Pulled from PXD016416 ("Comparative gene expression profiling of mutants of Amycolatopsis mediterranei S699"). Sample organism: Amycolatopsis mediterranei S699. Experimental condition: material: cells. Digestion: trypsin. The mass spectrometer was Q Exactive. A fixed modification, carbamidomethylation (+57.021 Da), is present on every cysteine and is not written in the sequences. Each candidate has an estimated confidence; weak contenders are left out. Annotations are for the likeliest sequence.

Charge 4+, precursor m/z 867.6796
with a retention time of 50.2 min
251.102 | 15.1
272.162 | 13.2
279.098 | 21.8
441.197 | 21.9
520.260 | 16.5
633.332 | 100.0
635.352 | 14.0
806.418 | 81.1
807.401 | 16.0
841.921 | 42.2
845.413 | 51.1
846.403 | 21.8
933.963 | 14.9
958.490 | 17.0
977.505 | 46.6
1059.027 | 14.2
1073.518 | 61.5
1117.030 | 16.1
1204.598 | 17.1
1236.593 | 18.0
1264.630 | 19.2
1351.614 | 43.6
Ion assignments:
251.102  YS internal
279.098  DY internal
441.197  PDLD internal
520.260  b4
633.332  b5
635.352  y5
806.418  y14++
841.921  y15++
845.413  b7
958.490  b8
977.505  y18++
1059.027  y19++
1073.518  b9
1236.593  b10
1264.630  y11
1351.614  b11
Possible sequences:
#1 ARYELPDLDYDYSALAPHISGEINELHHTK (confidence 90%)
Chemical formula: C155H231N41O50
Precursor error: +2.9 ppm
Intensity explained: 85%
Backbone bonds with an ion: 12 of 29
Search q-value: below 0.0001
Protein's organism: Amycolatopsis mediterranei
Observed mass: 3466.689 Da
Order not fixed by the main ion series: A1-E4, P6-D7, S13-L15, P17-I19, S20-E25, L26-K30